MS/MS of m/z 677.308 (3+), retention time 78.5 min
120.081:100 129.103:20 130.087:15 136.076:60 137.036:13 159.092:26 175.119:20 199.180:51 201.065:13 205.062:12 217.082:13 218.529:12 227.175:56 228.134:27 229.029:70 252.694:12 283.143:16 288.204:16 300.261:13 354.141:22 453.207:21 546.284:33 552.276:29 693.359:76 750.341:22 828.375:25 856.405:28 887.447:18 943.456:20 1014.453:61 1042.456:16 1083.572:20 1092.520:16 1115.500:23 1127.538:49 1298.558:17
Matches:
1. SEHVVSEFGDSYFEELR (99%)
Mods: none
Molecular formula: C90H128N22O32
Calculated monoisotopic mass: 2028.9065 Da
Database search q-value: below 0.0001
Precursor neutral mass: 2028.902 Da
Order not fixed by the main ion series: S1-E2, S6-F8, G9-D10
Labelled peaks: 120.081 is immonium F, 693.359 is y(5), 136.076 is immonium Y, 546.284 is y(4), 552.276 is b(5), 856.405 is y(6), 1115.500 is y(9), 750.341 is b(7)-H2O, 354.141 is b(3), 453.207 is b(4), 175.119 is y(1), 943.456 is y(7), 288.204 is y(2), 217.082 is b(2)

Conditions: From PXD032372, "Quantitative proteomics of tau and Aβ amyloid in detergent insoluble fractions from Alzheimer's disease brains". Species: Homo sapiens. The sample: material: frontal cortex; clinical group: Alzheimer's disease. The proteins were cleaved with trypsin. Tandem mass spectra were obtained on Orbitrap Eclipse by means of HCD fragmentation.